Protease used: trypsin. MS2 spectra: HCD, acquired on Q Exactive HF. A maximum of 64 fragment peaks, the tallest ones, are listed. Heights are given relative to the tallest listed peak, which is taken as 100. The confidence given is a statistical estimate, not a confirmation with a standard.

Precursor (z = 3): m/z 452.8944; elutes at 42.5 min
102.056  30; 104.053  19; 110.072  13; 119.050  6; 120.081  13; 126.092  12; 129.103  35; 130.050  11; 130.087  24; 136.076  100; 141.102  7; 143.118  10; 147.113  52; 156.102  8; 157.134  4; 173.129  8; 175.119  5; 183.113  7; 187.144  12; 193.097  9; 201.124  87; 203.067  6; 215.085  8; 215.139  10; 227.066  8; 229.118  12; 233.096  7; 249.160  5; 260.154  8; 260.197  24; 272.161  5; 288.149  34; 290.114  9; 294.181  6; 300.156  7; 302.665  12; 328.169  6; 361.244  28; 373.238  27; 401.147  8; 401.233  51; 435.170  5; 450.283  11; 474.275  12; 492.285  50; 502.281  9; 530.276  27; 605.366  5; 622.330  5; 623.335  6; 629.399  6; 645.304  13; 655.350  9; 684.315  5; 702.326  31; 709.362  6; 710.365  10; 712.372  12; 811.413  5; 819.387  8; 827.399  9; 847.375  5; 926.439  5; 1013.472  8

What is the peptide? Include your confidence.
{"RMLEDGYMTIK": "99%"}

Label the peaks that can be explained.
imm(E) 102.056
imm(M) 104.053
y_1-H2O 129.103
y_1-NH3 130.087
imm(Y) 136.076
y_1 147.113
internal TI-CO 187.144
internal MT-H2O 215.085
internal TI 215.139
internal MT 233.096
a_2 260.154
y_2 260.197
b_2 288.149
y_3 361.244
a_3 373.238
b_3 401.233
y_4-H2O 474.275
y_4 492.285
a_4 502.281
b_4 530.276
b_5 645.304
y_5 655.350
b_6-H2O 684.315
b_6 702.326
y_6 712.372
y_7 827.399
b_7-H2O 847.375

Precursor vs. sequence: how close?
By calculation the m/z is 452.8932, which means an error of +2.7 ppm.

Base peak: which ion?
m/z 136.076, ion imm(Y), the immonium ion of tyrosine.